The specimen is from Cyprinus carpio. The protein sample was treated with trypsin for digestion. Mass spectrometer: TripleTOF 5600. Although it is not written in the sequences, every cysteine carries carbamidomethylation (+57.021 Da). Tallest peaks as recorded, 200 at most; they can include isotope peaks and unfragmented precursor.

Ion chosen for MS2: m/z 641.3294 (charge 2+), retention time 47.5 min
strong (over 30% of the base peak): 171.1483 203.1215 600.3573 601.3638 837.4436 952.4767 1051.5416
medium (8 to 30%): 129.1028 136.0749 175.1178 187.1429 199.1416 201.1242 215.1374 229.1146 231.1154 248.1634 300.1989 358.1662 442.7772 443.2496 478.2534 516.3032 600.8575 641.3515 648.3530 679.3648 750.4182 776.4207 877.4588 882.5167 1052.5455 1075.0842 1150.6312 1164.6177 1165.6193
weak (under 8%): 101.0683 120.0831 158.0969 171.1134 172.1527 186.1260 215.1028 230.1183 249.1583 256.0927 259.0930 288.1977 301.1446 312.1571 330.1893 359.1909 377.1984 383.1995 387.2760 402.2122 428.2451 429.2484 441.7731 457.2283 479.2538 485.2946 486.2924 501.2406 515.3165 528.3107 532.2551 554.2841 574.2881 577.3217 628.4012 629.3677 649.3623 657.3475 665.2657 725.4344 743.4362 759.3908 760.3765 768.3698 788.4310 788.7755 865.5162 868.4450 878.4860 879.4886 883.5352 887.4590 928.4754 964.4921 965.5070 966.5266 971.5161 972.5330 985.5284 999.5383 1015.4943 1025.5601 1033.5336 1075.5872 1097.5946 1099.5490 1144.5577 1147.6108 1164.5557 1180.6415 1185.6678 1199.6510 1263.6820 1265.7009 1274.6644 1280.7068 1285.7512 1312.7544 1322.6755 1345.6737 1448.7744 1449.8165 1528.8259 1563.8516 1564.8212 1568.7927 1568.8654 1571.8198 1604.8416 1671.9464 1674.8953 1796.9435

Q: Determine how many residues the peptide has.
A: It has 11 residues.

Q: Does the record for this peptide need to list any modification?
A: No, none.

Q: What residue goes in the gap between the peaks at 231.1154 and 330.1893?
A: The distance between the peaks is 99.0739, which fits the residue mass of valine (V), 99.0684.

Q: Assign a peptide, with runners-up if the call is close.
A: MVVDSAYEVIR (99%)

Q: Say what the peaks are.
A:
m/z 136.0749: immonium Y
m/z 175.1178: y1
m/z 203.1215: a2
m/z 231.1154: b2
m/z 288.1977: y2
m/z 330.1893: b3
m/z 387.2760: y3
m/z 679.3648: y5
m/z 750.4182: y6
m/z 837.4436: y7
m/z 952.4767: y8
m/z 1033.5336: y9-H2O
m/z 1051.5416: y9
m/z 1052.5455: y9 iso1
m/z 1150.6312: y10